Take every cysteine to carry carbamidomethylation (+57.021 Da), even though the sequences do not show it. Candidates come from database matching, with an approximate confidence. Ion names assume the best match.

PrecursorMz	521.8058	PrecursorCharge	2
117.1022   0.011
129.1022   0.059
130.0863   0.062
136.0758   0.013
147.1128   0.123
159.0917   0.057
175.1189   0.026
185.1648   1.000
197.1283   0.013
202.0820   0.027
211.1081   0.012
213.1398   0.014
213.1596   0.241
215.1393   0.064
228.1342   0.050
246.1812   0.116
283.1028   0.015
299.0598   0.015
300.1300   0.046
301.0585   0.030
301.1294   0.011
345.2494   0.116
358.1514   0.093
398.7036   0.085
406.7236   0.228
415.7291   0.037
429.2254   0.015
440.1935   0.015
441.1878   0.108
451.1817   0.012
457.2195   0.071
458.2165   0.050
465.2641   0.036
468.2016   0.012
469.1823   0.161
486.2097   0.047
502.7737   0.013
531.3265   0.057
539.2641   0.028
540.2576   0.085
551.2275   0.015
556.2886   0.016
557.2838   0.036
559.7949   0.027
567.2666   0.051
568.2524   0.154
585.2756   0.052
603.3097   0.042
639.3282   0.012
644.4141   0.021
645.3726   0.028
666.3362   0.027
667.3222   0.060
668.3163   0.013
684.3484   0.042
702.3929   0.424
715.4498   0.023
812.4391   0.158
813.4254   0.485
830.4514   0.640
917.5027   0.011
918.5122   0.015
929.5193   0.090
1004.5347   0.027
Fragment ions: {"147.1128": "y1", "246.1812": "y2", "345.2494": "y3", "531.3265": "y4", "645.3726": "y5", "702.3929": "y6", "830.4514": "y7", "415.7291": "y7++", "929.5193": "y8", "465.2641": "y8++", "213.1596": "b2", "129.1022": "y1-H2O", "130.0863": "y1-NH3", "813.4254": "y7-NH3", "185.1648": "a2", "228.1342": "internal VQ", "300.1300": "internal QGN", "301.1294": "internal NW", "358.1514": "internal GNW", "457.2195": "internal GNWV", "486.2097": "internal QGNW", "159.0917": "immonium W"}
Potential peptides:
1) LVQGNWVVK (confident)
Modifications: none
Elemental formula: C49H79N13O12
Matched intensity: 68%
Backbone bonds with an ion: 8 of 8
Species: Homo sapiens
Neutral mass: 1041.597 Da
Residues whose order the peaks leave open: none

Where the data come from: Sample: Homo sapiens. Precursor fragmentation: HCD.